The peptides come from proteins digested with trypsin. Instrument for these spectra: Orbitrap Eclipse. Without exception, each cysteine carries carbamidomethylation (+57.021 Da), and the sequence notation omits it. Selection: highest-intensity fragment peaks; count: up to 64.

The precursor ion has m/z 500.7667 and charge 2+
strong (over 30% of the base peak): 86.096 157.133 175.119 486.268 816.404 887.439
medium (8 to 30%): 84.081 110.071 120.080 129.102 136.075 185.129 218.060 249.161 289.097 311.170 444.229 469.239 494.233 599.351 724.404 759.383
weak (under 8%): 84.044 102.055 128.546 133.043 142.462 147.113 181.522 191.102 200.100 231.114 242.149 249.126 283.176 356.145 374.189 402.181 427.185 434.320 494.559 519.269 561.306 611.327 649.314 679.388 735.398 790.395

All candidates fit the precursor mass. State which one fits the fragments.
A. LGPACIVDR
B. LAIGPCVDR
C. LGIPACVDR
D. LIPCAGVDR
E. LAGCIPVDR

E = LAGCIPVDR. Totals of matched b and y ions: 3 for A, 5 for B, 3 for C, 3 for D and 10 for E.

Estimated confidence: confident
Fragment matches:
- 175.119: y1
- 486.268: y4
- 599.351: y5
- 759.383: y6
- 816.404: y7
- 887.439: y8
- 444.229: y8(2+)
- 185.129: b2
- 242.149: b3
- 402.181: b4
- 469.239: y4-17
- 157.133: a2
- 218.060: int. GC
- 289.097: int. AGC
- 86.096: imm. L/I
- 133.043: imm. C(cam)